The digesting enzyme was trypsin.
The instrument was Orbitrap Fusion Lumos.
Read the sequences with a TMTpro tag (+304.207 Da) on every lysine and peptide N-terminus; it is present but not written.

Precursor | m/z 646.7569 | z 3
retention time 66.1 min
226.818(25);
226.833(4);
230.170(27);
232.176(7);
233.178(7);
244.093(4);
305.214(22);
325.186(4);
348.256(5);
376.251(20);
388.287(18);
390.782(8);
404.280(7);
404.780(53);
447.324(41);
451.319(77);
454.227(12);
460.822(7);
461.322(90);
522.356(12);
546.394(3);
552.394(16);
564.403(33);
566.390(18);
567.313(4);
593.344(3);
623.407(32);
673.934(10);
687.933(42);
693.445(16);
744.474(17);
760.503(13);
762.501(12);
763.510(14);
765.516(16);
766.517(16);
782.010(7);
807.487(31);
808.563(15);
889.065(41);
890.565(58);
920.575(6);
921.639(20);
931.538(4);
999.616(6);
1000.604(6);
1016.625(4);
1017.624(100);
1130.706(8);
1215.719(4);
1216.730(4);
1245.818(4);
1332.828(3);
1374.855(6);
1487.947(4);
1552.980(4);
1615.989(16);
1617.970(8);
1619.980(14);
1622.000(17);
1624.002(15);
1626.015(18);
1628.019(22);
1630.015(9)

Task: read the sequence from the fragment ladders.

Precursor neutral mass is 1937.249 Da (m/z 646.7569, charge state 3+).

Reading the y ions from the C-terminus, with water plus a proton (19.018) as the start:
y1 451.319: +432.301 = K(+304.21)
y2 564.403: +113.084 = L/I
y3 693.445: +129.042 = E
y4 807.487: +114.042 = N
y5 920.575: +113.088 = L/I
y6 1017.624: +97.049 = P
y7 1130.706: +113.082 = L/I
Gap from the last y ion to MH+: 807.55 = a gap, perhaps A + K(+304.21), after taking off the terminal +304.21

Reading the b ions from the N-terminus, with a proton (1.007) as the start:
b1 376.251: +375.244 = A with the terminal +304.21
b3 921.639: +545.388 = a gap, perhaps K(+304.21) + L/I
b? 1245.818: +324.179 = a gap (residues unknown)
b? 1374.855: +129.037 = E
b? 1487.947: +113.092 = L/I
The last b ion falls 432.30 short of MH+ minus water, which corresponds to K(+304.21)

Given the precursor mass, the b ion at 376.251 and the y ion at 1130.706 break bonds that are 432.31 apart: K(+304.21)

The matched sequence, AKIPLNEIK, has a theoretical mass of 1937.250 Da. The ladders do not distinguish L from I.

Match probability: 99%
Labelled peaks: 451.32 y1, 564.40 y2, 693.45 y3, 807.49 y4, 920.58 y5, 1017.62 y6, 1130.71 y7, 782.01 y8²⁺, 376.25 b1, 404.78 b2²⁺, 921.64 b3, 461.32 b3²⁺, 566.39 b5²⁺, 1245.82 b6, 623.41 b6²⁺, 1374.86 b7, 687.93 b7²⁺, 1487.95 b8, 744.47 b8²⁺, 546.39 y2-H2O, 999.62 y6-H2O, 1000.60 y6-NH3, 348.26 a1, 244.09 int. NE, 325.19 int. PLN, 454.23 int. PLNE, 567.31 int. PLNEI, 305.21 intact tag